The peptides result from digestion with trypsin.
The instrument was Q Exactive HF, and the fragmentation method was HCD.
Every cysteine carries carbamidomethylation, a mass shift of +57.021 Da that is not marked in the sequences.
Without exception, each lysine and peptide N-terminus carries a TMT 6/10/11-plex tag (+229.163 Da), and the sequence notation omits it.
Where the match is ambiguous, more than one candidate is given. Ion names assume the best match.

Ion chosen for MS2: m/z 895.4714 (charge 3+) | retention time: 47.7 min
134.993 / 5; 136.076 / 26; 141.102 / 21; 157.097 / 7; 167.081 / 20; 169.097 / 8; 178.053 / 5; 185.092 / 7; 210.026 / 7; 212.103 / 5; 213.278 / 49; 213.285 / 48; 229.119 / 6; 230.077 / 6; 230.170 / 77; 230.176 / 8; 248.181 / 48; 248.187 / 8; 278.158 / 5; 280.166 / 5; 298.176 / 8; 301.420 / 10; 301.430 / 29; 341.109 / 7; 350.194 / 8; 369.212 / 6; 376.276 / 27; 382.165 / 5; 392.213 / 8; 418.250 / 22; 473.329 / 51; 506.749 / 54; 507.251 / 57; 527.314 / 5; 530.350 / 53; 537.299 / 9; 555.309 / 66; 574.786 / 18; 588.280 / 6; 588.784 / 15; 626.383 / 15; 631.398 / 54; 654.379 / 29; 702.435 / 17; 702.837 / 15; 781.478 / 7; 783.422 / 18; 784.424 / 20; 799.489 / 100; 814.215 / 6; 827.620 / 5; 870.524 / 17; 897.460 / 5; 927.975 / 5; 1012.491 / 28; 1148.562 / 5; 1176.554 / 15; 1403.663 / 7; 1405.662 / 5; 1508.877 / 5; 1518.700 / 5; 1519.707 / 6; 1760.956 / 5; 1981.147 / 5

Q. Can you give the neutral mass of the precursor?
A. With 1.00728 as the proton mass, (m/z − 1.00728) × 3 = 2683.392 Da.

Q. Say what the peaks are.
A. 799.489 = y6, 230.170 = intact tag, 555.309 = b3, 507.251 = b7^2 13C, 631.398 = y4, 506.749 = b7^2, 530.350 = y3, 473.329 = y2, 654.379 = b4, 1012.491 = b7, 376.276 = y1, 136.076 = imm Y, 418.250 = b2, 141.102 = AP-CO internal, 167.081 = PS-H2O internal, 783.422 = b5, 870.524 = y7, 702.435 = y5, 626.383 = a4, 537.299 = b3-H2O, 169.097 = AP internal, 298.176 = PSL internal, 392.213 = b5^2, 157.097 = PS-CO internal, 185.092 = PS internal, 1403.663 = b10, 781.478 = y6-H2O, 369.212 = PSLA internal, 229.119 = VE internal, 588.280 = b8^2, 230.077 = ND internal, 280.166 = PSL-H2O internal, 212.103 = NP internal, 278.158 = b3^2, 527.314 = a3, 897.460 = b6

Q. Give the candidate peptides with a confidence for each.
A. {"TSHVENDYIDNPSLAPATGPK": "99%"}

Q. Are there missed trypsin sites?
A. Zero.

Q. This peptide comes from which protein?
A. Protein sprouty homolog 4 (Spry4, Q9WTP2), residues 46 to 66.

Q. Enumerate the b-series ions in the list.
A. b2, b3, b4, b5, b6, b7, b8 and b10.